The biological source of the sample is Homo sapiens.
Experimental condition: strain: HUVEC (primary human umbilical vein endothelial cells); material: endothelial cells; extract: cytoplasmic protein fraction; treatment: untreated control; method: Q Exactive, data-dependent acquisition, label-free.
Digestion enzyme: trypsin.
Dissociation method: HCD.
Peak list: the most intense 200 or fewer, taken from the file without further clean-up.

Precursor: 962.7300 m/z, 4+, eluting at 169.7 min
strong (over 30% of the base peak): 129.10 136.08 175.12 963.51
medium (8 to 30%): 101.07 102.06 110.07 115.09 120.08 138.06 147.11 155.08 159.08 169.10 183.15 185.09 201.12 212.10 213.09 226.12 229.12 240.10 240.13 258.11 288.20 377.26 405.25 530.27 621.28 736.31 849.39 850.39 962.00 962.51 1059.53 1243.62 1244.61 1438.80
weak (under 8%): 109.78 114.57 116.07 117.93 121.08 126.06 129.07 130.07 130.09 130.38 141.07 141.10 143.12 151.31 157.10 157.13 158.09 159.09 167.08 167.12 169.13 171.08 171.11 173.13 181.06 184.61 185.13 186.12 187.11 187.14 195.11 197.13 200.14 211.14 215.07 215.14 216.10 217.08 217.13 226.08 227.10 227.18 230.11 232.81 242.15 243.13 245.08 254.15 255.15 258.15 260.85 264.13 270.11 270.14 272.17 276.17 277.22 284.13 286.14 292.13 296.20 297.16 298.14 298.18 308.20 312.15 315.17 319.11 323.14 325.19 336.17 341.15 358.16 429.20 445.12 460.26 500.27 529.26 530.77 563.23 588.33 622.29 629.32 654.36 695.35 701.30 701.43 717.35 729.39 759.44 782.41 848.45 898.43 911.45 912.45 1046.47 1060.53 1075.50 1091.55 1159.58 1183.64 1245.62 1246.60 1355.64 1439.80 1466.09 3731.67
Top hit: ALDEVTSSQPPPLPPPPPPAQETQEPSPILDSEETR isolated at M+1 [90%]
Modifications: none | Intensity explained: 21% | Cleavages seen: 10 of 35 | From protein: Drebrin (DBN1, Q16643) | Protein positions: 355-390 | Precursor neutral mass: 3846.891 Da (M+1 peak)
Ion assignments: y1+ = 175.12, y11+ = 1243.62, y5+ = 621.28, y7+ = 849.39, immonium Q = 101.07, y9+ = 1059.53, y11+ 13C = 1244.61, y6+ = 736.31, y7+ 13C = 850.39, y9++ = 530.27, immonium E = 102.06, a2+ = 157.13, y9+ 13C = 1060.53, y2+ = 276.17, y11+ 13C2 = 1245.62, b2+ = 185.13, y9++ 13C = 530.77, b6+ = 629.32, y1-NH3+ = 158.09, y12-NH3+ = 1355.64, y5+ 13C = 622.29, b2-H2O+ = 167.12, b4+ = 429.20